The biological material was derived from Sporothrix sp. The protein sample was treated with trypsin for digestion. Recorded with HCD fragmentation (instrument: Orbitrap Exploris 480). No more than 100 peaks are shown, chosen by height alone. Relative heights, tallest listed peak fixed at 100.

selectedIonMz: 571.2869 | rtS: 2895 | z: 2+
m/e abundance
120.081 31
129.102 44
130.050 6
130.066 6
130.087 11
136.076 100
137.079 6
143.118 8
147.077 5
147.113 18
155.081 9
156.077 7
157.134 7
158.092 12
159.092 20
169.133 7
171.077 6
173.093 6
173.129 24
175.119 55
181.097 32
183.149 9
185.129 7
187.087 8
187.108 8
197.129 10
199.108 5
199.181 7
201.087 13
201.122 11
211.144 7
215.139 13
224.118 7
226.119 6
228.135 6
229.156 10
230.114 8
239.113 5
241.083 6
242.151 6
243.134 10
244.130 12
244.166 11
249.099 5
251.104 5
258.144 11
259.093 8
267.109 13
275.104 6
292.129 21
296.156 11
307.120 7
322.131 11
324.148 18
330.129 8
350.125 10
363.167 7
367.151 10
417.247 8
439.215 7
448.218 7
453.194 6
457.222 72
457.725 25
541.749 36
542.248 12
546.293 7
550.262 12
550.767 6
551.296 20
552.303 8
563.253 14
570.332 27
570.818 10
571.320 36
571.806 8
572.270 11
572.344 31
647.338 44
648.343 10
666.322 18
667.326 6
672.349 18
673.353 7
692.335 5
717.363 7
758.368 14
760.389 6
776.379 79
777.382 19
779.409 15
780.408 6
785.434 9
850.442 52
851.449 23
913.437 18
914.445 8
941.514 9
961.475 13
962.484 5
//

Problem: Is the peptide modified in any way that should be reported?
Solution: Modifications to report: none.

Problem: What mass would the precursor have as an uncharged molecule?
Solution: Take the m/z, subtract 1.00728, multiply what remains by 2, and you get 1140.559 Da.

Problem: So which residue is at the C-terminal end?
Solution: Arginine, R.

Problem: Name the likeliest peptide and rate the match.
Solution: {"YQALDTFQR": "99%"}

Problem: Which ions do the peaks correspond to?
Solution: [(120.08, "F immonium"), (136.08, "Y immonium"), (137.08, "Y immonium 13C"), (158.09, "y1-NH3"), (175.12, "y1"), (275.10, "b2-NH3"), (292.13, "b2"), (363.17, "b3"), (551.30, "y4"), (552.30, "y4 13C"), (666.32, "y5"), (667.33, "y5 13C"), (692.34, "b6"), (779.41, "y6"), (780.41, "y6 13C"), (850.44, "y7"), (851.45, "y7 13C"), (961.48, "y8-NH3"), (962.48, "y8-NH3 13C")]

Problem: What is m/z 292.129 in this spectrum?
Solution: m/z 292.129 is assigned as b2, that is, the first 2 residues (YQ), charge 1+.

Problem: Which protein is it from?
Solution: Glycine cleavage system P protein (GCV2, A0ABP0CST8, Sporothrix eucalyptigena), residues 69 to 77.

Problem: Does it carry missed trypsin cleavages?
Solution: Missed cleavages: none.